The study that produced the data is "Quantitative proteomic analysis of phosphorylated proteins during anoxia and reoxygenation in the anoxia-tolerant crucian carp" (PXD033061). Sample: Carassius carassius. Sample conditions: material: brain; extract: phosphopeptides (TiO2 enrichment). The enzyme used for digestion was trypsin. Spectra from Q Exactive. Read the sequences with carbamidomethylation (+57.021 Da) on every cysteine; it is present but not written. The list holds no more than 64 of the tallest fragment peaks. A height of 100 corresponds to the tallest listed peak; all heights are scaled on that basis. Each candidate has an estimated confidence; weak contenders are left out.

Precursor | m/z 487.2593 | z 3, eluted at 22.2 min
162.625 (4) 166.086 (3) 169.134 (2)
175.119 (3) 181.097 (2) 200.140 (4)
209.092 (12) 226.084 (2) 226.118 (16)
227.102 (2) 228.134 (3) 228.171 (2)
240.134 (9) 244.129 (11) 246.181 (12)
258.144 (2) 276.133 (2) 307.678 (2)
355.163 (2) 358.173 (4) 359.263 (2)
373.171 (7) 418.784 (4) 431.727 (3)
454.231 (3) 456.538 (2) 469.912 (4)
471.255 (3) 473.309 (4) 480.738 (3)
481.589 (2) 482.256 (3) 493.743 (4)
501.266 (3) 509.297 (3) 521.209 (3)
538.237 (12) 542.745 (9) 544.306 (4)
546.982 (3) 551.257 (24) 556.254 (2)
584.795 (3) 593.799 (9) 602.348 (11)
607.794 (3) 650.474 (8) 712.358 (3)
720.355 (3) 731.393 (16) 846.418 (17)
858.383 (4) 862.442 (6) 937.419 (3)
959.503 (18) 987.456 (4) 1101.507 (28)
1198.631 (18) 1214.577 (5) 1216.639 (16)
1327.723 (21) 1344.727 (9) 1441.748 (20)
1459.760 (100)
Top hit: DKEKLDEENIVK (0.99)
Mods: none
Formula: C62H106N16O24
Theoretical neutral mass: 1458.7566 Da
Explained intensity: 74%
Cleavages seen: 10 of 11
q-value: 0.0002
Observed mass: 1458.756 Da
Residues whose order the peaks leave open: V11-K12
Matched peaks: 200.140 = internal-NI-CO; 226.118 = b2-H2O; 227.102 = b2-NH3; 228.134 = internal-NI; 228.171 = y2-H2O; 240.134 = internal-KE-H2O; 244.129 = b2; 246.181 = y2; 258.144 = internal-KE; 307.678 = b5++; 355.163 = b3-H2O; 359.263 = y3; 373.171 = b3; 471.255 = y8-H2O++; 473.309 = y4; 481.589 = parent-NH3+++; 501.266 = b4; 542.745 = b9-NH3++; 544.306 = y9++; 551.257 = b9++; 602.348 = y5; 607.794 = b10++; 712.358 = b6-NH3; 731.393 = y6; 846.418 = y7; 959.503 = y8; 987.456 = b8; 1101.507 = b9; 1198.631 = y10-H2O; 1214.577 = b10; 1216.639 = y10; 1327.723 = y11-NH3; 1344.727 = y11; 1459.760 = parent